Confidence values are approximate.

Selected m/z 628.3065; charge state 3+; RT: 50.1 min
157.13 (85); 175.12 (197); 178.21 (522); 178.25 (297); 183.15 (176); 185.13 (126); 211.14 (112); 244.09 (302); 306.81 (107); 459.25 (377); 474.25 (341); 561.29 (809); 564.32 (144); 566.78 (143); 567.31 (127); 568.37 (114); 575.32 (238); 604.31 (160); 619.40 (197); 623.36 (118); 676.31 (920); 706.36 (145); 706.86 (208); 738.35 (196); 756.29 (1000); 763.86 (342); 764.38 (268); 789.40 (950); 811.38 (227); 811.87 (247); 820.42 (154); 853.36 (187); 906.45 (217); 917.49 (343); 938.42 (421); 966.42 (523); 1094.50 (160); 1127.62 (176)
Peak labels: 175.12 = y1, 474.25 = y4, 561.29 = y5, 676.31 = y6, 789.40 = y7, 917.49 = y8, 459.25 = y8^2, 1127.62 = y10, 564.32 = y10^2, 706.36 = y12^2, 763.86 = y13^2, 820.42 = y14^2, 906.45 = y16^2, 244.09 = b3, 756.29 = b7, 966.42 = b9, 1094.50 = b10, 604.31 = b11^2, 938.42 = a9, 706.86 = y12^2 13C
Shortlist:
  AGDLDFDPLKLDSPAMR + a sodium ion in place of a proton (+21.982 Da) (site open), 90%
Protein match: Uncharacterized protein (I4F81_008238, A0ACC3C6D4)
Measured neutral mass: 1881.898 Da

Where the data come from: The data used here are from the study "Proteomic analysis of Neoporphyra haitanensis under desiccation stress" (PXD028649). The analysed material came from Pyropia haitanensis. Sample conditions: material: thalli; treatment: hydrated (control). Cleaved with trypsin. Instrument: Orbitrap Fusion Lumos; fragmentation: HCD.